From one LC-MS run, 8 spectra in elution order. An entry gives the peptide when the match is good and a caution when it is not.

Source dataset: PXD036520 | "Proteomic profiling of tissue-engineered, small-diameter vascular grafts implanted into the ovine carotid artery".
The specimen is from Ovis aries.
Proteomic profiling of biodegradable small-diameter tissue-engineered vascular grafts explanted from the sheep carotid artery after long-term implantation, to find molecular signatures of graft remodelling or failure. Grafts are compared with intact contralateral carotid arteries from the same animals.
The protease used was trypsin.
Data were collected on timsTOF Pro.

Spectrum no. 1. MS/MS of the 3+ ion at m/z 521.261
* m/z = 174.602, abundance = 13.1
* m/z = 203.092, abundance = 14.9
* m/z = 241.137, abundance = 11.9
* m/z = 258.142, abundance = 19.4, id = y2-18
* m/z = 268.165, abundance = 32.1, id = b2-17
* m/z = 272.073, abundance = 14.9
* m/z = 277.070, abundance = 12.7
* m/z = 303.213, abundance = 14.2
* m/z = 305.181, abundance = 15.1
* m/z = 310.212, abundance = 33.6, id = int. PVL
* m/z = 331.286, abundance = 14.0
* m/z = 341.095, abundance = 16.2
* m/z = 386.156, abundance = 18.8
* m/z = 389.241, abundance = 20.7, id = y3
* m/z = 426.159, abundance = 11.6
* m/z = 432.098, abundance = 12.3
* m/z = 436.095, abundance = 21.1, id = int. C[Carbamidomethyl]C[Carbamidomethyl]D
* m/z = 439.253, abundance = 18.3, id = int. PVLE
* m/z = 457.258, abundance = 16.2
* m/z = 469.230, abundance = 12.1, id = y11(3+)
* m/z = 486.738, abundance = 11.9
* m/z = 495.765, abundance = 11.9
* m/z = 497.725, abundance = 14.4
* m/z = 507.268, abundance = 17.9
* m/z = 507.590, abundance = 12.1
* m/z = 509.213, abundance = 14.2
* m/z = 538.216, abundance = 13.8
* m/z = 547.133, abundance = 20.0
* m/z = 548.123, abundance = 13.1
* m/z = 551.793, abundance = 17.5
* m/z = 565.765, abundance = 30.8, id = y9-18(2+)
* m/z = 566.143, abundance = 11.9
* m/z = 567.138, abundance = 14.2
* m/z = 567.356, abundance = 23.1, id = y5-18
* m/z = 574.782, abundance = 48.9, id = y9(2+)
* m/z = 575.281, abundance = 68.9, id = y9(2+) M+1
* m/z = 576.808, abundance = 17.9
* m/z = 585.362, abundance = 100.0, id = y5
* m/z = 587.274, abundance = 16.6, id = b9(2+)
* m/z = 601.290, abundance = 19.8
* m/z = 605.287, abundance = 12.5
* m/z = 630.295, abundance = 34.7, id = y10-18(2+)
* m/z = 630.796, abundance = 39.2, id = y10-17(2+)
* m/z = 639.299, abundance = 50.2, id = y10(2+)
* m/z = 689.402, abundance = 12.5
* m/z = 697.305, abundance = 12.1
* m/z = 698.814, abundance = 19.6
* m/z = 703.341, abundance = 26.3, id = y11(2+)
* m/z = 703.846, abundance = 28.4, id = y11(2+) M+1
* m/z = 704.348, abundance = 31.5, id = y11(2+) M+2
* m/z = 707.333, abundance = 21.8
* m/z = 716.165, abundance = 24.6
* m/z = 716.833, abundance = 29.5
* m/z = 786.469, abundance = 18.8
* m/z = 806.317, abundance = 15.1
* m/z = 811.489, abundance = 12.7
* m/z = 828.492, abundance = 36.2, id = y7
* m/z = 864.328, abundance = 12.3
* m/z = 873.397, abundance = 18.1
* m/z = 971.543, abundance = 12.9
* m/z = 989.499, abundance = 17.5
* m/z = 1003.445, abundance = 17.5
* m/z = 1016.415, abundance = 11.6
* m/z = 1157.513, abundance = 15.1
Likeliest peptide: [Carbamyl]-LKEC[Carbamidomethyl]C[Carbamidomethyl]DKPVLEK (0.30) / LK[Carbamyl]EC[Carbamidomethyl]C[Carbamidomethyl]DKPVLEK (0.10)
Too few site-determining ions to place the modification firmly.
Measured neutral mass: 1560.761 Da

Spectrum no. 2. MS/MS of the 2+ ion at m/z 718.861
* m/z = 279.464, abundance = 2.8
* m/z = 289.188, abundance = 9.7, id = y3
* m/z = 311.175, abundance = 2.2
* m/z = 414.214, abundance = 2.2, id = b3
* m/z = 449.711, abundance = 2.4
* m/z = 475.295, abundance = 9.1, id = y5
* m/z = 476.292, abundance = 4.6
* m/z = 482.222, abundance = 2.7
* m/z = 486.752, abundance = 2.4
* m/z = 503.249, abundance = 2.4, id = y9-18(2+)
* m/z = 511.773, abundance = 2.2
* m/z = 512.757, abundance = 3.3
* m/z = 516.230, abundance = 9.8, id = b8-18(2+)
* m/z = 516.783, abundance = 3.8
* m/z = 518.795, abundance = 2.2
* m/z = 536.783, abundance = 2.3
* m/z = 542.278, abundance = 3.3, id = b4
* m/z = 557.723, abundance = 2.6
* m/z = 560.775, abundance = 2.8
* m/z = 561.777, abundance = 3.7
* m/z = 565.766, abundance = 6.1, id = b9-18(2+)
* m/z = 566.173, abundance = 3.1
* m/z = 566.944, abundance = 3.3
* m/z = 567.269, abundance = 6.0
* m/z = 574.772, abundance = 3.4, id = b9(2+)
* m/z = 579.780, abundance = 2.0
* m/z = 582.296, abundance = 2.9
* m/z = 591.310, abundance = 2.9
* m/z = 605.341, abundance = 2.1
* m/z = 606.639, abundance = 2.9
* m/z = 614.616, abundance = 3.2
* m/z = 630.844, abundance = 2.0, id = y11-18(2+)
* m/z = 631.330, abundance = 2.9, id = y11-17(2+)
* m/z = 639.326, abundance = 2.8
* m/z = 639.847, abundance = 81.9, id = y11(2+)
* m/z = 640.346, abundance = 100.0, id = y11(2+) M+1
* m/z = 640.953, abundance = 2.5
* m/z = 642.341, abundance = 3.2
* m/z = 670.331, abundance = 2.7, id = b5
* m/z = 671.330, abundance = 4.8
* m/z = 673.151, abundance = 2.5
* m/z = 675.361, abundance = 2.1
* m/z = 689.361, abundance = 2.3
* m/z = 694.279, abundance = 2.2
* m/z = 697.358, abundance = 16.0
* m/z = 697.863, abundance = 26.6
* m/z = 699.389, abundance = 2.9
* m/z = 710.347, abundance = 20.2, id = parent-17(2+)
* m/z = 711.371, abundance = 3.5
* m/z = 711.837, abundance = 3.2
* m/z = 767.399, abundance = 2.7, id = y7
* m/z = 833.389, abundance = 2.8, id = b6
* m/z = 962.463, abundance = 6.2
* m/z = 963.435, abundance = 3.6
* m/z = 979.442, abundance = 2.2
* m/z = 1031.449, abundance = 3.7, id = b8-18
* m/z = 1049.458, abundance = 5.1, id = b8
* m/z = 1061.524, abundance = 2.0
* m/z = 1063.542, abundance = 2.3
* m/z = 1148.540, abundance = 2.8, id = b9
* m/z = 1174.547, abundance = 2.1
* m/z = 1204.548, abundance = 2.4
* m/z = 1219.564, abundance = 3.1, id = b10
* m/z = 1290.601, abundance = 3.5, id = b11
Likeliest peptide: [Carbamyl]-DVRQQYESVAAK (0.70)
Measured neutral mass: 1435.707 Da

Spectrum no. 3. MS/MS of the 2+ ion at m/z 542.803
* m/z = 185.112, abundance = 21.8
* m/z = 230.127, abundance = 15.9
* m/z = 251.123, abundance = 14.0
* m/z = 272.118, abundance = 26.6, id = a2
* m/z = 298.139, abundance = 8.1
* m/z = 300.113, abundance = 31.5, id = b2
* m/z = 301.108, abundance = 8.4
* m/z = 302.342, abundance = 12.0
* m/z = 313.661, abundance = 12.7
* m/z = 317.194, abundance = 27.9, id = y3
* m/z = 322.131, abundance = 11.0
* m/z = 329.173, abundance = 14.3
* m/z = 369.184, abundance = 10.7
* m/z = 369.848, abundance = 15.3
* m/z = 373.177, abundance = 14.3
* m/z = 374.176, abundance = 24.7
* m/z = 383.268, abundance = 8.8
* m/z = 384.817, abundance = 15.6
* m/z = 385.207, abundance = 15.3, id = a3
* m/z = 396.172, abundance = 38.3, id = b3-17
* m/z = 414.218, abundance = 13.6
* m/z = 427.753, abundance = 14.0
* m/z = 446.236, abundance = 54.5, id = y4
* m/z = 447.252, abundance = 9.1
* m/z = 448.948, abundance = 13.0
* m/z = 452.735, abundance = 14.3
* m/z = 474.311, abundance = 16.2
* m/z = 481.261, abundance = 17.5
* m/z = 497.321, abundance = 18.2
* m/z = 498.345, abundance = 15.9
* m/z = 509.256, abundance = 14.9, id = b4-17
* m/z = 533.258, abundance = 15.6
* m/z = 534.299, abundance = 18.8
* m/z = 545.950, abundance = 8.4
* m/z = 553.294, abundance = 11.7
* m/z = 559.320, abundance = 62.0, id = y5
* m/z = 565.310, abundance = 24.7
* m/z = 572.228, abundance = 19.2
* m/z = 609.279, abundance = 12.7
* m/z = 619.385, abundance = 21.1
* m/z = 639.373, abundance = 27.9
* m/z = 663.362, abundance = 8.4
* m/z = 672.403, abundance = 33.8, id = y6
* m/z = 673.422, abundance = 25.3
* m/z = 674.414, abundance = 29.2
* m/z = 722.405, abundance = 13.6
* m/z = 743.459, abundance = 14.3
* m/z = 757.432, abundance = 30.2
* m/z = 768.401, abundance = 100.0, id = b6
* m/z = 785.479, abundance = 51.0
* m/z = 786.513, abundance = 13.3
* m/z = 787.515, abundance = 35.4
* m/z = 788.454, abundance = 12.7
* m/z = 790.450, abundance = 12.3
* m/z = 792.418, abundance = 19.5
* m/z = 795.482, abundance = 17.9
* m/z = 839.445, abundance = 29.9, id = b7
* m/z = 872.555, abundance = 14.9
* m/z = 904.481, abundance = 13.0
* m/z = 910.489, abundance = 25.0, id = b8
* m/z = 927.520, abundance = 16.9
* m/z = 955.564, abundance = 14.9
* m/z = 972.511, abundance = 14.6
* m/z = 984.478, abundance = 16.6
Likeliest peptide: C[Pyro-carbamidomethyl]RILLEAAR (0.75)
Measured neutral mass: 1083.591 Da

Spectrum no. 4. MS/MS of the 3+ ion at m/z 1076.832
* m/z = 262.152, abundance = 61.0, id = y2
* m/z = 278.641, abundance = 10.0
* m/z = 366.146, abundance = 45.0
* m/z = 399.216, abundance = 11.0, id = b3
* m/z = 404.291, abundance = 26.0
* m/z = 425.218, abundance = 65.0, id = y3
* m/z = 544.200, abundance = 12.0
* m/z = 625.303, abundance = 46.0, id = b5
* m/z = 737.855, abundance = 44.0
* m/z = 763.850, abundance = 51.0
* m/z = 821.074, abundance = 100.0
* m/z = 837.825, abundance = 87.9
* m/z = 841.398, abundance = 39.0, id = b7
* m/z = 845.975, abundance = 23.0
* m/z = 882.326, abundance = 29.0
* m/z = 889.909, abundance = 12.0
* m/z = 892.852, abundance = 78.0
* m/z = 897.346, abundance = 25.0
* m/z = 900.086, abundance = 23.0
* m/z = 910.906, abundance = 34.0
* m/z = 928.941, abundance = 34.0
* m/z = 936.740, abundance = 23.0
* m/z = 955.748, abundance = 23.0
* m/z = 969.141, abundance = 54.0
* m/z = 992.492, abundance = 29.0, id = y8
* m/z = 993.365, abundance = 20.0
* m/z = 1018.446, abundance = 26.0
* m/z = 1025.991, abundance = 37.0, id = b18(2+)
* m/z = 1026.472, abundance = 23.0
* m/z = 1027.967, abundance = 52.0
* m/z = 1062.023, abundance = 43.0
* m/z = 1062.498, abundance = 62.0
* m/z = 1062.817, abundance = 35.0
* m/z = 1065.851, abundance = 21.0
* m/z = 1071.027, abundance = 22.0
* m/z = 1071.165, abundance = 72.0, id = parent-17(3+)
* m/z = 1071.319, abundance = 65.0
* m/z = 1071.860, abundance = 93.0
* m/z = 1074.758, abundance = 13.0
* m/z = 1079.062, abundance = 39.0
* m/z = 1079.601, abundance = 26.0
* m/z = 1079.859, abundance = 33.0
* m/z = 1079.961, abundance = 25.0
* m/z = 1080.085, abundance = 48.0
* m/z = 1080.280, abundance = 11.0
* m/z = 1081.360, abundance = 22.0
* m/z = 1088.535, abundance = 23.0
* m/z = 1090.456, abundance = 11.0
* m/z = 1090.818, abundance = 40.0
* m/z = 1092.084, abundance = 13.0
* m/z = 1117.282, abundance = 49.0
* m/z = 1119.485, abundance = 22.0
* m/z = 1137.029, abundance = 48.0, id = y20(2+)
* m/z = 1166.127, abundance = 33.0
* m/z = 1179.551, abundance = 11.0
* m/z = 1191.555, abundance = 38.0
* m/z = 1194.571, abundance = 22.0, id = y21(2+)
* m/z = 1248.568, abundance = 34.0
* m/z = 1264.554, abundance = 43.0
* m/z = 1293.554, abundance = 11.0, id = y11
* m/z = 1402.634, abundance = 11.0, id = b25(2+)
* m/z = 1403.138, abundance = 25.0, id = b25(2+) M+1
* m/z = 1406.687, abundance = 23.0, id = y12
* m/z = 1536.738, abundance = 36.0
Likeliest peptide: [Carbamyl]-ARQPESEDKYGTTTSQLDADGSYFLYSR (0.30)
Measured neutral mass: 3227.474 Da

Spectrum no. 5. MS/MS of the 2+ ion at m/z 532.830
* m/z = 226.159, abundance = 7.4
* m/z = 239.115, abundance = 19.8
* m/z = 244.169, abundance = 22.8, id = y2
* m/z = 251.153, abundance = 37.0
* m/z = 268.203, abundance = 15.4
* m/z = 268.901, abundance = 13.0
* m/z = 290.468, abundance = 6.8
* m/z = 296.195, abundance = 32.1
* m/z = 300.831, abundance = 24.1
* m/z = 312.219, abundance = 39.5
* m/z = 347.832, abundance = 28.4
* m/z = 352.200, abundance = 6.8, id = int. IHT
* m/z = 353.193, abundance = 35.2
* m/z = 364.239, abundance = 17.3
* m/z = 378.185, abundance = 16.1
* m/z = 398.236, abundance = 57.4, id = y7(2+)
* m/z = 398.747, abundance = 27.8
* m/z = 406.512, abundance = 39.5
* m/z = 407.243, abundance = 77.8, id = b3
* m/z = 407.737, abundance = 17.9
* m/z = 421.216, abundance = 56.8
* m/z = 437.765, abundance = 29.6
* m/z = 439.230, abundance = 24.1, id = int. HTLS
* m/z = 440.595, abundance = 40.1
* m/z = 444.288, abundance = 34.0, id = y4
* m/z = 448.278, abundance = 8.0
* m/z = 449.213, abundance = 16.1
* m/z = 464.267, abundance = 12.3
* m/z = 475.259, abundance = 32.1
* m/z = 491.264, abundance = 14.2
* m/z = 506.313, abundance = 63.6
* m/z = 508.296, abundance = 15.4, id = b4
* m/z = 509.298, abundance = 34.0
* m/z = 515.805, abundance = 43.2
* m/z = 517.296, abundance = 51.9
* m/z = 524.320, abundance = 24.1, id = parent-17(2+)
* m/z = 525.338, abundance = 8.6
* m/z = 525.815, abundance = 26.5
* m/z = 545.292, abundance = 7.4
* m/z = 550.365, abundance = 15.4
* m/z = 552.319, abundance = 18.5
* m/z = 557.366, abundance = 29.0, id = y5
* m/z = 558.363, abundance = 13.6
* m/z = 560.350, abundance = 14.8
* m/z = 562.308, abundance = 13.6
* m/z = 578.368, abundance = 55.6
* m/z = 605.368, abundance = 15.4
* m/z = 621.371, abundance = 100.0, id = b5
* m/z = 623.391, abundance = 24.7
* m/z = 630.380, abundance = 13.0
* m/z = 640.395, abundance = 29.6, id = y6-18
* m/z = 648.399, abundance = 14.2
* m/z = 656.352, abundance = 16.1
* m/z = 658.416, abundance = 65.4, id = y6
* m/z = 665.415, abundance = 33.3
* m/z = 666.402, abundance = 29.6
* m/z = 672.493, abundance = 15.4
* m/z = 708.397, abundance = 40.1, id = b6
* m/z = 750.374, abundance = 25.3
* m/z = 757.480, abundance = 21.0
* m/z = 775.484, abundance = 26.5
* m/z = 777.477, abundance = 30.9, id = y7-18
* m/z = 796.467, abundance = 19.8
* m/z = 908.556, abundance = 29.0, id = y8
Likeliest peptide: [Carbamyl]-LIHTLSLPK (0.85)
Calculated mass: 1063.6390 Da | Measured neutral mass: 1063.645 Da

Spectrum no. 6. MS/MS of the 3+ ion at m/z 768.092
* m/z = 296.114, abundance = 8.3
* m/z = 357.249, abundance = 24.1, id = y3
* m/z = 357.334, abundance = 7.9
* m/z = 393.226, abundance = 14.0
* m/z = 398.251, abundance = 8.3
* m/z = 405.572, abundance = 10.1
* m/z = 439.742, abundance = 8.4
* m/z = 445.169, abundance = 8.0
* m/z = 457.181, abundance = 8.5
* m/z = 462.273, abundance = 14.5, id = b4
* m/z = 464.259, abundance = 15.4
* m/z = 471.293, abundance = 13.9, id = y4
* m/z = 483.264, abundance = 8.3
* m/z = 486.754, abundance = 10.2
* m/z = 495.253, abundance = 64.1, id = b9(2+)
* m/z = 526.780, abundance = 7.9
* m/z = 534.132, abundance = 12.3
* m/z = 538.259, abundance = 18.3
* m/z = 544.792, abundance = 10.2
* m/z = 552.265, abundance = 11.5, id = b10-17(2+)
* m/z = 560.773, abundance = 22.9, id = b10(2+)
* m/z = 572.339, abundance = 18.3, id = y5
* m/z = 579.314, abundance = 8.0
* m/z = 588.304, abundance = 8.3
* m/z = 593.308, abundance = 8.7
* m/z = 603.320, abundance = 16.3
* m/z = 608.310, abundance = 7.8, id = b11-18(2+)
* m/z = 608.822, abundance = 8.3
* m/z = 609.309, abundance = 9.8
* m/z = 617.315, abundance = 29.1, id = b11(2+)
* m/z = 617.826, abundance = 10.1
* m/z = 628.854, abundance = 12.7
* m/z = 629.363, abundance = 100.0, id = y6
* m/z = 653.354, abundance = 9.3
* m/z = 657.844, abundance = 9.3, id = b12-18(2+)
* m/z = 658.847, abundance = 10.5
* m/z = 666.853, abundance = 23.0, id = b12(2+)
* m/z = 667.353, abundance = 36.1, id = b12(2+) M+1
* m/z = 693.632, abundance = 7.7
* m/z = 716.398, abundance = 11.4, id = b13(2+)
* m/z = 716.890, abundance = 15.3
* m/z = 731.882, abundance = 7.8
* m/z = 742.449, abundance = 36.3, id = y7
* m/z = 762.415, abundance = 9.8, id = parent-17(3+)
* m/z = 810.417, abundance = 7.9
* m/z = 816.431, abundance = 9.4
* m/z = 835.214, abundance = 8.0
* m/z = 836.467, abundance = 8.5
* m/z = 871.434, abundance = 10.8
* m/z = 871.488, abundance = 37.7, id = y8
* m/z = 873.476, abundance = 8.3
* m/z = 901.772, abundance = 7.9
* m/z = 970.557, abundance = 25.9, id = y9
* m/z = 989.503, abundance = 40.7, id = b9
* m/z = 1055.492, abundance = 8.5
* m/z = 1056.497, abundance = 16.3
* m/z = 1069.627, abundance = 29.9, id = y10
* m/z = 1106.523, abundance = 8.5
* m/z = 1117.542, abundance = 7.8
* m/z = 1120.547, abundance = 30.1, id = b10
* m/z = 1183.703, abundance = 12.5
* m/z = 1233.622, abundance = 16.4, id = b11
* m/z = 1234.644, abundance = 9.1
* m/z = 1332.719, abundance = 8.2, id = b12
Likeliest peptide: KSVFN[Deamidated]GLNQMIVVELGTNPLK (0.70) / KSVFNGLN[Deamidated]QMIVVELGTNPLK (0.15) / KSVFNGLNQ[Deamidated]MIVVELGTNPLK (0.10)
Too few site-determining ions to place the modification firmly.
Measured neutral mass: 2301.254 Da

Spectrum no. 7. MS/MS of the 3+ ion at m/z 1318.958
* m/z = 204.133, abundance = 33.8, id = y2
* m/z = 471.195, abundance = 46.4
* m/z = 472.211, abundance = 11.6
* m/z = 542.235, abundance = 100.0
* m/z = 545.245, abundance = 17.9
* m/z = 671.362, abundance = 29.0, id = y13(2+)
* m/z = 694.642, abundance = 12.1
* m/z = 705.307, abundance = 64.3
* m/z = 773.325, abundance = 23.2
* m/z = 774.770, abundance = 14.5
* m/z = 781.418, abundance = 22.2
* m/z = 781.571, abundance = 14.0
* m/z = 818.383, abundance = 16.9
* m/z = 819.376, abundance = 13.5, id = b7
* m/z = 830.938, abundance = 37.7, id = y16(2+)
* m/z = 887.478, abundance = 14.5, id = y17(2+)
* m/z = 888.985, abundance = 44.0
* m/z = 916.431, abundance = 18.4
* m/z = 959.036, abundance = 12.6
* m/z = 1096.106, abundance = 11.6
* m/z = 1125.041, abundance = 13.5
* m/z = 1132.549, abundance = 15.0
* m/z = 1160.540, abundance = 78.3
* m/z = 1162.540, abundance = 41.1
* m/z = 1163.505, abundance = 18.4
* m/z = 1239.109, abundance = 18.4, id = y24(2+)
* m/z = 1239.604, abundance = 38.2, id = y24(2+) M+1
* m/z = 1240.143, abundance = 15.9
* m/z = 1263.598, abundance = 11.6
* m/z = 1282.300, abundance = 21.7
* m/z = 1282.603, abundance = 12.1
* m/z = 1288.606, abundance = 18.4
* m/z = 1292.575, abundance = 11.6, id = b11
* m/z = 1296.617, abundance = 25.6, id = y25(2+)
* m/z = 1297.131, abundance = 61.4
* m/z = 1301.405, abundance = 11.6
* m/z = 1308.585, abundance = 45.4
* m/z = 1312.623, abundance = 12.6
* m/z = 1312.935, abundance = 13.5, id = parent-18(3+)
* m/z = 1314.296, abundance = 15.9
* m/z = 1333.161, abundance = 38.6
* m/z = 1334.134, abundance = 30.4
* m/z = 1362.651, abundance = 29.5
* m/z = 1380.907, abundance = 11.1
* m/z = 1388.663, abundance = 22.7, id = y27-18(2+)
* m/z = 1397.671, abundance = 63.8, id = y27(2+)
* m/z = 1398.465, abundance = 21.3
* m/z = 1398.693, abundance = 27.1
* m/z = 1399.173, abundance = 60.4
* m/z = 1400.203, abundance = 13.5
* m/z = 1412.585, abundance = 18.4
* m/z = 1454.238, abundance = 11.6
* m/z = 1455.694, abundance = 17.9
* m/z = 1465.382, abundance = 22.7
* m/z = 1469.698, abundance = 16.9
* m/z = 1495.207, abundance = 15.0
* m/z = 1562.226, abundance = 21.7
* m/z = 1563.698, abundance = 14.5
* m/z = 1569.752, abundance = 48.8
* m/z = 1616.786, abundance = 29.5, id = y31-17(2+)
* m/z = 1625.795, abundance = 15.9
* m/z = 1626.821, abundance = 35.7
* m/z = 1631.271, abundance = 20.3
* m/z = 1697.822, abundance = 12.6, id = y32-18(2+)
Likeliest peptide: [Carbamyl]-AGWNAYIDNLMADGTC[Carbamidomethyl]QDAAIVGYKDSPSVWAAVPGK (0.30)
Measured neutral mass: 3953.852 Da

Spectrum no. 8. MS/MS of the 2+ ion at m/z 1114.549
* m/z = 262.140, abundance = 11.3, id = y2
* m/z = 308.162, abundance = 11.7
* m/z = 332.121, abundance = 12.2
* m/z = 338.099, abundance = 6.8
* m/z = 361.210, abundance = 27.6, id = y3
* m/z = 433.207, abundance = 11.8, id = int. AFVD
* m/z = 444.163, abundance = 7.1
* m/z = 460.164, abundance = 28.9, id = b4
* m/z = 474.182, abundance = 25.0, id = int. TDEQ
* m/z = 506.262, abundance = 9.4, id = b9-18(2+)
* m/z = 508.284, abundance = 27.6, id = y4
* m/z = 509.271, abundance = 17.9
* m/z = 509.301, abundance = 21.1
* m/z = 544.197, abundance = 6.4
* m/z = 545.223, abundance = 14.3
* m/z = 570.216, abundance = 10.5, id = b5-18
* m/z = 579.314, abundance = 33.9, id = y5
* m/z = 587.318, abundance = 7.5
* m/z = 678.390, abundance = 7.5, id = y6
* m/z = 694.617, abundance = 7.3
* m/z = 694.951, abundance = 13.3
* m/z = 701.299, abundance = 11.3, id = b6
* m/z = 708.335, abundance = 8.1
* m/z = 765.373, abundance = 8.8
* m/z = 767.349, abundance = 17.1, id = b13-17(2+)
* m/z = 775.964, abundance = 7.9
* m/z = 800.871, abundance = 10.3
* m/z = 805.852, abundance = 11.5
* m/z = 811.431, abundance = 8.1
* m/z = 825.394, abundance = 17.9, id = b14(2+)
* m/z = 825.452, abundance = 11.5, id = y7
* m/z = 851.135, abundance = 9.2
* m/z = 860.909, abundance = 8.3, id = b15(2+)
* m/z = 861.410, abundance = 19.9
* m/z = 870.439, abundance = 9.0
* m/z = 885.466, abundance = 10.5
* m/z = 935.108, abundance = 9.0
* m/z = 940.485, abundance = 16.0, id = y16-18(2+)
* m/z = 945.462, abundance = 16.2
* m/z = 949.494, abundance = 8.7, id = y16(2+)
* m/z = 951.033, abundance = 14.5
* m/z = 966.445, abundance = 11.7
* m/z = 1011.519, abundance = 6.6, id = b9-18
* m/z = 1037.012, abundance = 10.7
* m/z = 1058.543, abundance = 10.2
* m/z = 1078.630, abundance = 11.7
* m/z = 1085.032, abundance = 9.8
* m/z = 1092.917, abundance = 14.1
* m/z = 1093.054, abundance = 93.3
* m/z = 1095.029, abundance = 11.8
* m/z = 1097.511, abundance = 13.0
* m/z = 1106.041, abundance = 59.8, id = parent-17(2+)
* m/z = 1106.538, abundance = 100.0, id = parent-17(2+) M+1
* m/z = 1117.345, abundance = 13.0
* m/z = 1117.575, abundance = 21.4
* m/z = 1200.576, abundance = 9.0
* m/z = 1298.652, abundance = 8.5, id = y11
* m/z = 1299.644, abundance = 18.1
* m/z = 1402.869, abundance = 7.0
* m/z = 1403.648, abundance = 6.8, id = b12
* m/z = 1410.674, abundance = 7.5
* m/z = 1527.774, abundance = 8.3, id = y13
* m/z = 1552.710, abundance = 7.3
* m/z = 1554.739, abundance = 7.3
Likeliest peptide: [Carbamyl]-ATDEQLKTVMENFVAFVDK (0.60)
Measured neutral mass: 2227.083 Da